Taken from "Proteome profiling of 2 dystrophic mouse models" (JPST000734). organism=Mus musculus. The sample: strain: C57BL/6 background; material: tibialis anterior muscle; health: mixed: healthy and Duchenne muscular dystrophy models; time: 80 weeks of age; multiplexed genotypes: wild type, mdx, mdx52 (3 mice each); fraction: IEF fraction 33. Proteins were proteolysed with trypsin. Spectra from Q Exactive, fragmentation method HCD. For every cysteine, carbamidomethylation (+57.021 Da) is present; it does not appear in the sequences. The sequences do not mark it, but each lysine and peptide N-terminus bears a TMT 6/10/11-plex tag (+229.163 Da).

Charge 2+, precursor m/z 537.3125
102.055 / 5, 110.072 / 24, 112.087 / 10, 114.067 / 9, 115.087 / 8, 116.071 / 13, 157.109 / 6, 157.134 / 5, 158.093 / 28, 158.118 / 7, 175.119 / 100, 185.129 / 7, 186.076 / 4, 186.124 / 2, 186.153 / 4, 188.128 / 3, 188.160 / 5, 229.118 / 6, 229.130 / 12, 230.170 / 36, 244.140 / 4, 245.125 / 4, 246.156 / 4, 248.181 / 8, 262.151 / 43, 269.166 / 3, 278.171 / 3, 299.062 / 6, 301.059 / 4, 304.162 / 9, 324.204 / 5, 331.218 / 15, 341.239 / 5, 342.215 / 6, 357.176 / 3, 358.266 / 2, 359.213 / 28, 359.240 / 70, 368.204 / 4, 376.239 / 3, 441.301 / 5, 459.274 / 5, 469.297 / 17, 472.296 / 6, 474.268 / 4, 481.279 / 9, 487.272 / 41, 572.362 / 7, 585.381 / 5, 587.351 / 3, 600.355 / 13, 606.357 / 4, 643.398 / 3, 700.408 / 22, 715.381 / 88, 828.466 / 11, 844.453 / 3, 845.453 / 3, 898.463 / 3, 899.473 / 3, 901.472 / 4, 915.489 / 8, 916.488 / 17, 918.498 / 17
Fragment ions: 175.119 is y(1) +R, 246.156 is y(2) +A, 359.240 is y(3) +L, 474.268 is y(4) +D, 587.351 is y(5) +I, 359.213 is b(1) +E, 487.272 is b(2) +Q, 600.355 is b(3) +I, 715.381 is b(4) +D, 828.466 is b(5) +L, 157.109 is y(1)-H2O, 158.093 is y(1)-NH3, 229.130 is y(2)-NH3, 342.215 is y(3)-NH3, 331.218 is a(1), 459.274 is a(2), 572.362 is a(3), 157.134 is internal-LA-CO, 185.129 is internal-LA, 229.118 is internal-ID, 357.176 is internal-QID, 102.055 is immonium E, 112.087 is immonium R-NH3, 230.170 is cleaved tag
Candidate peptides:
* EQIDLAR (confidence 95%)
PTMs: only the fixed ones | Chemical formula: C43[13C]4H81N12[15N]O15 | Backbone bonds with an ion: 6 of 6 | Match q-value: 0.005 | Source protein: Coiled-coil domain-containing protein 9B (Ccdc9b, A3KGF9) | Neutral mass: 1072.610 Da | Residues whose order the peaks leave open: none